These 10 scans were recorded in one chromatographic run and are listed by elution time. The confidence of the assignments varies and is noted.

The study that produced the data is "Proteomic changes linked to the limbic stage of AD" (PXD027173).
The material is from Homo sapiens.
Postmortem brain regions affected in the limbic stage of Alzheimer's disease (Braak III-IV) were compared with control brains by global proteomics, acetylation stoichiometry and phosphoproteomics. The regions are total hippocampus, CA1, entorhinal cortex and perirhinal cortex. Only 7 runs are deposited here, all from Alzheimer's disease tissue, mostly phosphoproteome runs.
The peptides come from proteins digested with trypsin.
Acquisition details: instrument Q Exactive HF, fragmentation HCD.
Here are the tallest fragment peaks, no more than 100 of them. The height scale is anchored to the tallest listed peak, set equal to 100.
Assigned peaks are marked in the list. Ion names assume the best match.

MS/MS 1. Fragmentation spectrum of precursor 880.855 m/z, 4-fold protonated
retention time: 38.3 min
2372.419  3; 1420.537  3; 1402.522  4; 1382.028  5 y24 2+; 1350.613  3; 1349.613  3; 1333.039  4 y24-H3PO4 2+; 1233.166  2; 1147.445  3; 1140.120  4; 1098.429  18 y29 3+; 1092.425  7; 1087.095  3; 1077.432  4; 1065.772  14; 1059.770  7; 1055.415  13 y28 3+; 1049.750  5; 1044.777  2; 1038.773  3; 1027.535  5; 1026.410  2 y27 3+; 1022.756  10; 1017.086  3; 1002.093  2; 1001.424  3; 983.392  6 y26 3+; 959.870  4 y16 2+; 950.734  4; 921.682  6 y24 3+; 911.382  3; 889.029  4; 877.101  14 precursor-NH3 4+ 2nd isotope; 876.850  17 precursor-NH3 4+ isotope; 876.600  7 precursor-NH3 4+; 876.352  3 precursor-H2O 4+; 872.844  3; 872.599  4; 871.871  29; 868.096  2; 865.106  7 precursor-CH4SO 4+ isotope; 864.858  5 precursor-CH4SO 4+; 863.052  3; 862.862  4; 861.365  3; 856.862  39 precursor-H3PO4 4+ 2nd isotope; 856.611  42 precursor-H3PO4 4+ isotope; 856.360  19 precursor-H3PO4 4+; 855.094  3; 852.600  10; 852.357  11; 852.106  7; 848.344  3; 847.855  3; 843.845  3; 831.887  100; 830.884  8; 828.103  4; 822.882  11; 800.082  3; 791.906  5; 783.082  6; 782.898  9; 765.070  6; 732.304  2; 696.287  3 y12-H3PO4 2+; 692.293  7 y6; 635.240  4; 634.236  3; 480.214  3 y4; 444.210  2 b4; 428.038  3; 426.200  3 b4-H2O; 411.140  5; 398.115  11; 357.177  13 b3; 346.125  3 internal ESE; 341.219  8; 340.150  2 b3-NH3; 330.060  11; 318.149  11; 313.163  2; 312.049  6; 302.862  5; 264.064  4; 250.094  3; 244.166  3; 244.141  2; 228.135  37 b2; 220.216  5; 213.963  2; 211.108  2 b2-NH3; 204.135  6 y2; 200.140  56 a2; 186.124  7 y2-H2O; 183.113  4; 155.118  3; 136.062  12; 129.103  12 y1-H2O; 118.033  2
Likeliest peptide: NLESEGKPEDEGSTEDEGKS(ph)DEEEKPDM(ox)EGK
Est. probability: 90%
PTMs: phosphorylation on S20 and oxidation on M28 | Chemical formula: C136H215N36O69PS | Theoretical neutral mass: 3519.3880 Da

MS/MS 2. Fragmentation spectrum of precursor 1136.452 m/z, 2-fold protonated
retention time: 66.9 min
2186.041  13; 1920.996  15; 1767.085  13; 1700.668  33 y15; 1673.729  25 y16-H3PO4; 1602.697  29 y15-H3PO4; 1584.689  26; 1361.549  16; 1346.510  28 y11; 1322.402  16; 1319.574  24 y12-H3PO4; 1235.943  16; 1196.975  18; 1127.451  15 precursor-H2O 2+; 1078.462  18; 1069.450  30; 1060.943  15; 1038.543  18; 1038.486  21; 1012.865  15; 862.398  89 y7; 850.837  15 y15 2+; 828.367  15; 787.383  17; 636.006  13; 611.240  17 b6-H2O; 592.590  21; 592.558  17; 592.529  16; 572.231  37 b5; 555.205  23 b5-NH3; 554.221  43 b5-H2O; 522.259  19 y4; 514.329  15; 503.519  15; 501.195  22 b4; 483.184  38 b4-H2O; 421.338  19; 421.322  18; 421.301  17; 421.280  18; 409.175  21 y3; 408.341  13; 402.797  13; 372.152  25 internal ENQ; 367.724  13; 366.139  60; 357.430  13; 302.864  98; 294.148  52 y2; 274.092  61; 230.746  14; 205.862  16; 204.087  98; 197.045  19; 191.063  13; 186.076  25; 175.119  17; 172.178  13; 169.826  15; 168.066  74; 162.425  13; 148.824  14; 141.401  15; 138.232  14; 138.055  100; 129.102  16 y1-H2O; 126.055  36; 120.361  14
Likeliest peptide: EENQAGPEATTS(ph)DPQDLDM(ox)K
Est. probability: 55%
Competing matches: EENQAGPEATT(ph)SDPQDLDM(ox)K, 20%; EENQAGPEAT(ph)TSDPQDLDM(ox)K, 15%
The peaks do not settle the modification site.

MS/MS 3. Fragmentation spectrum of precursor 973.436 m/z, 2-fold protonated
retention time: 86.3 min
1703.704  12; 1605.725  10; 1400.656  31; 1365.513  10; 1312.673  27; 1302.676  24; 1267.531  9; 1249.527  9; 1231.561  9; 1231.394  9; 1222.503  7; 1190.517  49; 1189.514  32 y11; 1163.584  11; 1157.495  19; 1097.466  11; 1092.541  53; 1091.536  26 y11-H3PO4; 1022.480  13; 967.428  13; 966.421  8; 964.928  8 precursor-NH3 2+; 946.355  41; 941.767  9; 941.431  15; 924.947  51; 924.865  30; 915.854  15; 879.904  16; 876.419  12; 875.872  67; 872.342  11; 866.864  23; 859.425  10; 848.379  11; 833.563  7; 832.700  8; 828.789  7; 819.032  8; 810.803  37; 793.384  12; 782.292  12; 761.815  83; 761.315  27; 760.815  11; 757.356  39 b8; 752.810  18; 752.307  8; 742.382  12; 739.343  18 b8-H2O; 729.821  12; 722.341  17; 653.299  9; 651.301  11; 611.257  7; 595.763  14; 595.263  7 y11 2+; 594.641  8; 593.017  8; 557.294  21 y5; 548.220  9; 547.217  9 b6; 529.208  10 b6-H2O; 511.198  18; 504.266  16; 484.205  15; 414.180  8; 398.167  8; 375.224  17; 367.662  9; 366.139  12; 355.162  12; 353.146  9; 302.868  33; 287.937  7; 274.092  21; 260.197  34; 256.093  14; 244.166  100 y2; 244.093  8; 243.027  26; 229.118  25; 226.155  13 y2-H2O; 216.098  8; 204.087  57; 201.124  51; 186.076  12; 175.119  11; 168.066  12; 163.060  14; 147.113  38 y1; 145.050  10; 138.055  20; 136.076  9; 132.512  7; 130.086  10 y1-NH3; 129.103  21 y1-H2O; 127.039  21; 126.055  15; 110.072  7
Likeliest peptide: MGPSSSPIPSPSPS(ph)PTDPK
Est. probability: 50%
Competing matches: MGPSSSPIPSPS(ph)PSPTDPK, 25%; MGPSSSPIPS(ph)PSPSPTDPK, 10%
The peaks do not settle the modification site.

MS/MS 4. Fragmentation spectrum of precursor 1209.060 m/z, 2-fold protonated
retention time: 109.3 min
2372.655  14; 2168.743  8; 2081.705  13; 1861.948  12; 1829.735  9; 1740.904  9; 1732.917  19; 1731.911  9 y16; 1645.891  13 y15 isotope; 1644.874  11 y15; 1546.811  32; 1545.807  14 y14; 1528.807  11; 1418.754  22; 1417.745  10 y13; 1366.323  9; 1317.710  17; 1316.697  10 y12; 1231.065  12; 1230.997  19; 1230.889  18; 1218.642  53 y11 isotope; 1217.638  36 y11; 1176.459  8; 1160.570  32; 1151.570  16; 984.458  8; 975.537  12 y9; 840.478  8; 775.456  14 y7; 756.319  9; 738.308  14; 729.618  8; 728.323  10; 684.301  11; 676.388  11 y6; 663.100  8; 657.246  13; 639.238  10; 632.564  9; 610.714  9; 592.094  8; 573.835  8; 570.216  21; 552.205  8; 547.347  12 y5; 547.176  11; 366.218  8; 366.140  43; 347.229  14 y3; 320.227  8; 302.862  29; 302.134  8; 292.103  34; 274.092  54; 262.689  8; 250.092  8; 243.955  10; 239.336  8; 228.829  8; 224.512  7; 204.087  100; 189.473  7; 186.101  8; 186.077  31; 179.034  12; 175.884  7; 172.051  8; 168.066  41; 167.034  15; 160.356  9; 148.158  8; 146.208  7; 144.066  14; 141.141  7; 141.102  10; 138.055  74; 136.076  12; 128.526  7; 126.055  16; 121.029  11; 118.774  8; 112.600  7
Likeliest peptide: S(ph)SGASSESVQTVNQAEVESLTVK
Est. probability: 70%
Competing matches: SSGAS(ph)SESVQTVNQAEVESLTVK, 10%
The peaks do not settle the modification site.

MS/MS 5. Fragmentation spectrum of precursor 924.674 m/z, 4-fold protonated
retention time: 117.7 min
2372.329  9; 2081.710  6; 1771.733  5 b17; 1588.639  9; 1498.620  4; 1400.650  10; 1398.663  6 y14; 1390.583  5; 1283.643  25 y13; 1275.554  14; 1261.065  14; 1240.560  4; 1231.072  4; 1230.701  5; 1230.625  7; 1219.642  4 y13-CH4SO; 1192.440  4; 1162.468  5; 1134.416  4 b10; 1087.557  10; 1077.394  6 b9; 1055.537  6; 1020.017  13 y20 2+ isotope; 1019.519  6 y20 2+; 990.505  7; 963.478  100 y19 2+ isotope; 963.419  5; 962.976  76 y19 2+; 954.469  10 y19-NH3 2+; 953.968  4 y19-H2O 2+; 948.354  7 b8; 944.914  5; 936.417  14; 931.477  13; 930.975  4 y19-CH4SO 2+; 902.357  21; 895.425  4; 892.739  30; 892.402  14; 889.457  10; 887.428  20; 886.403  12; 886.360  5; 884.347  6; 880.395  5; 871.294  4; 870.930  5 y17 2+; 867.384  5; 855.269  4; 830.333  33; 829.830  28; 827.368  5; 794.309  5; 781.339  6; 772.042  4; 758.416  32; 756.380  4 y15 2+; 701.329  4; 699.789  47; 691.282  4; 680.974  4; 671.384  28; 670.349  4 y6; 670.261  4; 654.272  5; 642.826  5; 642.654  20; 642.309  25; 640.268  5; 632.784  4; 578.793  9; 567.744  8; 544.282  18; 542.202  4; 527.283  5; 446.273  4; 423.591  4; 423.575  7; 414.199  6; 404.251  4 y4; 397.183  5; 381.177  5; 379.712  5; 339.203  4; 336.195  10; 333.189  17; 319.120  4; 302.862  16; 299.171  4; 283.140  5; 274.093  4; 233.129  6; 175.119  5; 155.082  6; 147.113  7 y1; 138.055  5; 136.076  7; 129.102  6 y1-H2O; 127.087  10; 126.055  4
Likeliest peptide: MEPPS(ph)PTQEGGPGQNALPSTQLDPGGALM(ox)AHESGLK
Est. probability: 80%
Competing matches: MEPPSPT(ph)QEGGPGQNALPSTQLDPGGALM(ox)AHESGLK, 5%
The peaks do not settle the modification site.

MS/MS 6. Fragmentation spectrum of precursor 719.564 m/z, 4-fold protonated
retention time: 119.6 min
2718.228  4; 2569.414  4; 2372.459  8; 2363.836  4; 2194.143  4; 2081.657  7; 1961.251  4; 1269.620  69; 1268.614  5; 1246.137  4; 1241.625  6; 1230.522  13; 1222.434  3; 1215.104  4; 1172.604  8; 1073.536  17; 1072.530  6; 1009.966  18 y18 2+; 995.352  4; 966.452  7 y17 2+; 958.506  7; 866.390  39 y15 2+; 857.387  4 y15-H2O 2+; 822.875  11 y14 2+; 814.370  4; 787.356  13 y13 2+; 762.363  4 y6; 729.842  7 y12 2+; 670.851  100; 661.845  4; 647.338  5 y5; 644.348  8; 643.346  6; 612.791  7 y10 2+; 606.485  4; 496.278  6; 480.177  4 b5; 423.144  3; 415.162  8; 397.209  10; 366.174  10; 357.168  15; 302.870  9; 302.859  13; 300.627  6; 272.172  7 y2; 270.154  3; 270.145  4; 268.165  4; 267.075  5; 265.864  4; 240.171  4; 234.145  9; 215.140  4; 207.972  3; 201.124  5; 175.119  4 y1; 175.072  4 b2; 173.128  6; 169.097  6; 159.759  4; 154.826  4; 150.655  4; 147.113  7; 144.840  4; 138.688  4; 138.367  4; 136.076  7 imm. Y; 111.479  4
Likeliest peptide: SSM(ox)ASS(ph)PISSISADSFYADIDHHTPR
Est. probability: 95%
PTMs: oxidation on M3 and phosphorylation on S6 | Chemical formula: C118H180N33O47PS | Theoretical neutral mass: 2874.2168 Da

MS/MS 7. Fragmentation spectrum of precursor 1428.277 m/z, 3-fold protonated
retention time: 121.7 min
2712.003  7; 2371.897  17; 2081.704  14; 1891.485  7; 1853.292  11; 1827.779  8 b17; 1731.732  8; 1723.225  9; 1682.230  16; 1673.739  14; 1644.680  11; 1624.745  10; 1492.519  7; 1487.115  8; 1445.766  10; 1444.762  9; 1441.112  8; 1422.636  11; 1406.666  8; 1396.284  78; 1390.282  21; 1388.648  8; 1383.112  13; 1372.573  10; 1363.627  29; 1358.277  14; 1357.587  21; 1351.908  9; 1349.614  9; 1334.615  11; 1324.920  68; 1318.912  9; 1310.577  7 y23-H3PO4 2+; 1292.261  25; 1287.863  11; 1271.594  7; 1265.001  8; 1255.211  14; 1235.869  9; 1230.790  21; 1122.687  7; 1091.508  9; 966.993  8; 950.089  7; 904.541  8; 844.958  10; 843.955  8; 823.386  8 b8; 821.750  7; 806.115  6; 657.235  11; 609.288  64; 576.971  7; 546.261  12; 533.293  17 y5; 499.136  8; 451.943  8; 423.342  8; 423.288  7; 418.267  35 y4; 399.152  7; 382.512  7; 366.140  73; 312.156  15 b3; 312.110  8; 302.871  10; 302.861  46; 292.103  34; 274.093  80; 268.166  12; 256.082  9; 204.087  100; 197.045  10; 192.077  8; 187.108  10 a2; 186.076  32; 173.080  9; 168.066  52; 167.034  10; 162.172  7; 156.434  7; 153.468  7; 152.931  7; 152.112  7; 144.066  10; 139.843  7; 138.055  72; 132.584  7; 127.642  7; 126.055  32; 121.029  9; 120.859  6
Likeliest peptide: DVPLGPEDPKEEDGSFDYSDEDNKPLQGS(ph)QTS(ph)LDGTIK
Est. probability: 15%
Competing matches: DVPLGPEDPKEEDGSFDY(ph)S(ph)DEDNKPLQGSQTSLDGTIK, 15%; DVPLGPEDPKEEDGSFDYSDEDNKPLQGSQT(ph)S(ph)LDGTIK, 10%; DVPLGPEDPKEEDGSFDYSDEDNKPLQGS(ph)QT(ph)SLDGTIK, 5%
The peaks do not settle the modification site.

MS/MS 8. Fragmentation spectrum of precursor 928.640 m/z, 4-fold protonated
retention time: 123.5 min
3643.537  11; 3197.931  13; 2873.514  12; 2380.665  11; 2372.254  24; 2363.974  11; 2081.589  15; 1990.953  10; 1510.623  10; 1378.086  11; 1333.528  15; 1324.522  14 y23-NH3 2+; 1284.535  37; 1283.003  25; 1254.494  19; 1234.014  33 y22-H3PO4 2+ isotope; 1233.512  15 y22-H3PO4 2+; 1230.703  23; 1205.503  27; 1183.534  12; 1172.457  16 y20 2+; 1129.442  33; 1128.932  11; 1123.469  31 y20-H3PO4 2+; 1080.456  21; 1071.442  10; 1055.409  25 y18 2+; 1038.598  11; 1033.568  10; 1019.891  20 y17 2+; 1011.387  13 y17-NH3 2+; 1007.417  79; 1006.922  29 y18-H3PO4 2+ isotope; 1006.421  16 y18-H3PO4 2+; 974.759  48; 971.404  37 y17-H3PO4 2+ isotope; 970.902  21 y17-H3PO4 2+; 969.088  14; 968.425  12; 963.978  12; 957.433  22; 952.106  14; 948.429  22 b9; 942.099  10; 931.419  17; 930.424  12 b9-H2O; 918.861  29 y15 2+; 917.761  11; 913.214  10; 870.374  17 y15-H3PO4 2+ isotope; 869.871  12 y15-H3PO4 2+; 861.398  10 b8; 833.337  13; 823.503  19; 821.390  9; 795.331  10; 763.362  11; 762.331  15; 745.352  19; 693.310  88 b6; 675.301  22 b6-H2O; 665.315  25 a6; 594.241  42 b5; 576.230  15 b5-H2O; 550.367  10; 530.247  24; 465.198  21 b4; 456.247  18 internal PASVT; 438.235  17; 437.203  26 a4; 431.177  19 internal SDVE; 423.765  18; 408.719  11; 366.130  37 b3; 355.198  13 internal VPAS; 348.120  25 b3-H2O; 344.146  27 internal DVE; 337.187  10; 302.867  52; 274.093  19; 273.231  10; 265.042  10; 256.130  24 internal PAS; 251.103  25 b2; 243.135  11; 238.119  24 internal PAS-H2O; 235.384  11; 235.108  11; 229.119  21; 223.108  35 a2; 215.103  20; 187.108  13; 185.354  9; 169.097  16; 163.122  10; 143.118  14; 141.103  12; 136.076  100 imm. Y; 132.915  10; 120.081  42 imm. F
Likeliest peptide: YSDVEVPASVTGYSFASDGDSGTC(cam)S(ph)PLRHS(ph)FQK
Est. probability: 30%
Competing matches: YSDVEVPASVTGYSFASDGDS(ph)GTC(cam)S(ph)PLRHSFQK, 25%; YSDVEVPASVTGYSFASDGDSGT(ph)C(cam)S(ph)PLRHSFQK, 10%; YSDVEVPASVTGYSFASDGDS(ph)GTC(cam)SPLRHS(ph)FQK, 10%
The peaks do not settle the modification site.

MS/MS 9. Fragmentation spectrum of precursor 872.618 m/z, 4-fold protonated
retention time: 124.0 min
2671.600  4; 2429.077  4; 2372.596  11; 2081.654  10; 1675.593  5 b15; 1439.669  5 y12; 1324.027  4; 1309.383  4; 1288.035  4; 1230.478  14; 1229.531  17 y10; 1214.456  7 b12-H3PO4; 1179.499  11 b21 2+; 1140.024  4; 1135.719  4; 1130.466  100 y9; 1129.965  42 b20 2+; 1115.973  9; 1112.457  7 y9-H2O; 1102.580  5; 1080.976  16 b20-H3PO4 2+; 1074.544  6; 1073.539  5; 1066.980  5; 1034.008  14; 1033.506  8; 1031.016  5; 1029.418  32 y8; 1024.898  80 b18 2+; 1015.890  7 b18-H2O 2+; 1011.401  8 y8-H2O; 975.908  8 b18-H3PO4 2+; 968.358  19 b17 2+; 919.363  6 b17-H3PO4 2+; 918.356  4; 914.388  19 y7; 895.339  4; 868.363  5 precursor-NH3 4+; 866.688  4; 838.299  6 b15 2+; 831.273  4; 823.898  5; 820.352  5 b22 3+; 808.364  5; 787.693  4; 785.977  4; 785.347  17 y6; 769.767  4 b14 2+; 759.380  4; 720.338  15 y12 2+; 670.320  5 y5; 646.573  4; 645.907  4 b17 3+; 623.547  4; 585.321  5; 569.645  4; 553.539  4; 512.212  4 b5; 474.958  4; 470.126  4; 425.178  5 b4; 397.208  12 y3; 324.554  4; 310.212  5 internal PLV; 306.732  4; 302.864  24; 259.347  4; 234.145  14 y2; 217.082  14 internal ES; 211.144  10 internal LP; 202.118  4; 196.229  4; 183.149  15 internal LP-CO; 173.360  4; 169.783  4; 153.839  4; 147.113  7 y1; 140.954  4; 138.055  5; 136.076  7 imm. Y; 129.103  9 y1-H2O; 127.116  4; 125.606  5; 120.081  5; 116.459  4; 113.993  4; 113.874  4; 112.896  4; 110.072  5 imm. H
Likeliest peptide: HSAESSTSEDNS(ph)PEHPYLPLVTDEDSWYSK
Est. probability: 45%
Competing matches: HSAESS(ph)TSEDNSPEHPYLPLVTDEDSWYSK, 20%; HSAESSTS(ph)EDNSPEHPYLPLVTDEDSWYSK, 15%; HSAESST(ph)SEDNSPEHPYLPLVTDEDSWYSK, 10%
The peaks do not settle the modification site.

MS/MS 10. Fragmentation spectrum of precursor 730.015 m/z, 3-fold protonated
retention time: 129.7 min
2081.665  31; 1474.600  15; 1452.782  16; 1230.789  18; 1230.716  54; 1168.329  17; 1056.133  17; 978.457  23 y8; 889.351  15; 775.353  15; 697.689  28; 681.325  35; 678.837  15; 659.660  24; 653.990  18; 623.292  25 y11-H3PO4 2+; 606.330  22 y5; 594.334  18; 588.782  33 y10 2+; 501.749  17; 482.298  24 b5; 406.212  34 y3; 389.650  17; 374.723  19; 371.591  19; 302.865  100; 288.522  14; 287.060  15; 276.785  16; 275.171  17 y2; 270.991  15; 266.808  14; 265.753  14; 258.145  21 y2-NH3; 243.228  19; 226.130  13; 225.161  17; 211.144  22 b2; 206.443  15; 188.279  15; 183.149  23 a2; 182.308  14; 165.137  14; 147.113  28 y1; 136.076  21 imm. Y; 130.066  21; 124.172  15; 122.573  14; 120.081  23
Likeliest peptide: LPTAVSLYS(ph)PTDEQSIMQK
Est. probability: 95%
PTMs: phosphorylation on S9 | Chemical formula: C92H151N22O35PS | Theoretical neutral mass: 2187.0171 Da